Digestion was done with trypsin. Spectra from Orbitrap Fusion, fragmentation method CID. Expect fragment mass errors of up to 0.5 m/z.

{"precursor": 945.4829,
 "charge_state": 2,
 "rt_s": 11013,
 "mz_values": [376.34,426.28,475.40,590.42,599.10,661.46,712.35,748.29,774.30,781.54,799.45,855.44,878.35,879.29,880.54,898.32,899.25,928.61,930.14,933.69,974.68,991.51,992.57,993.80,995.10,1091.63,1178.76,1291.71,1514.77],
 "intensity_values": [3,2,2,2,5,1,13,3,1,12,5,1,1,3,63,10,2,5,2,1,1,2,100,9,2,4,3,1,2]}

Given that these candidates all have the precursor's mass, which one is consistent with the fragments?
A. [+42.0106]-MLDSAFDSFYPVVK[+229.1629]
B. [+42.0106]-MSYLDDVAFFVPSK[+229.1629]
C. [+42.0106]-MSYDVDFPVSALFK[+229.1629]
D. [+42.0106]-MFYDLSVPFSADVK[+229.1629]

D, that is, [+42.0106]-MFYDLSVPFSADVK[+229.1629]. Per candidate, the matched b and y ions number 3 for A, 2 for B, 2 for C and 15 for D.

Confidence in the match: secure
Explained peaks:
mz,ion
376.34,y1
475.40,y2
590.42,y3
599.10,b4
661.46,y4
712.35,b5
748.29,y5
781.54,b6-H2O
799.45,b6
880.54,b7-H2O
898.32,b7
899.25,b7 isotope
992.57,y7
1091.63,y8
1178.76,y9
1514.77,b13